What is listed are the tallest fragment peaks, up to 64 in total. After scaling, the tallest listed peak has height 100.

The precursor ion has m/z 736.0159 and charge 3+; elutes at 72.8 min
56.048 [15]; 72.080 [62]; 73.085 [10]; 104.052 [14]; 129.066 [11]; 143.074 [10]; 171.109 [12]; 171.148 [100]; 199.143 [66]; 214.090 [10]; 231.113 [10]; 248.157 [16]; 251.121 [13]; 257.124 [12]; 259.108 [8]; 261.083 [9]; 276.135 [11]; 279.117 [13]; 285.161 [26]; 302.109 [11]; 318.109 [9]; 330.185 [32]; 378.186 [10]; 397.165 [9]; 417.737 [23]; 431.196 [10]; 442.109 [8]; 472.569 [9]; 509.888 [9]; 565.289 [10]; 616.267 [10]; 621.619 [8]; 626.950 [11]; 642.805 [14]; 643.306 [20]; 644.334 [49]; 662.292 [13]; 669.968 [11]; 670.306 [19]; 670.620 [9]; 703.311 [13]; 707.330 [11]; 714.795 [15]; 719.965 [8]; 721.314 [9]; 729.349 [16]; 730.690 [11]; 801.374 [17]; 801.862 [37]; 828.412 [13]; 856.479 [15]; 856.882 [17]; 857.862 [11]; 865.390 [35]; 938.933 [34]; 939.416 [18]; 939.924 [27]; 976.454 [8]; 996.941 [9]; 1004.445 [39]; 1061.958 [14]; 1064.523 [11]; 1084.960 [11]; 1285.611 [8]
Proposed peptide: VVMFQGMEGYDDIRPGYTK, 99%
PTMs: none
Formula: C98H148N24O30S2
Mass error: +1.1 ppm
Cleavages seen: 10 of 18
Neutral mass: 2205.026 Da
Order not fixed by the main ion series: G6-M7, G9-Y10, I13-R14, P15-Y17, T18-K19
Explained peaks:
imm. V	72.080
imm. V isotope	73.085
imm. M	104.052
a2	171.148
b2	199.143
int VM	231.113
y2	248.157
int GME	318.109
b3	330.185
y7 2+	417.737
y5	565.289
y11 2+	642.805
y11 2+ isotope	643.306
b6-H2O	644.334
y17 3+	669.968
y17 3+ isotope	670.306
y12 2+	707.330
y14 2+	801.374
y15-NH3 2+	856.882
y15 2+	865.390
y16 2+	938.933
y17 2+	1004.445
y9	1064.523

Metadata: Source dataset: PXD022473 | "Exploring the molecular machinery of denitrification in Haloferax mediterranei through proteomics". Origin (species): Haloferax mediterranei ATCC 33500. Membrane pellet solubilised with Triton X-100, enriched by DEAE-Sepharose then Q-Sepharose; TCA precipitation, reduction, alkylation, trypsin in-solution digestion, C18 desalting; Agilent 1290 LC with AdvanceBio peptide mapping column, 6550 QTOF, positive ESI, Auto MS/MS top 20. Conditions of this sample: strain: R-4 (ATCC 33500); material: membrane fraction (detergent micelles); genotype: wild type; treatment: anaerobic with 50 mM nitrate (denitrifying); time: 6 days anaerobic incubation; medium: 20% salt water with 0.5% yeast extract; extract: Triton X-100 solubilised membrane proteins; method: reversed-phase peptide LC, positive ESI QTOF, Auto MS/MS. The digest was prepared with trypsin. Tandem mass spectra were obtained by CID.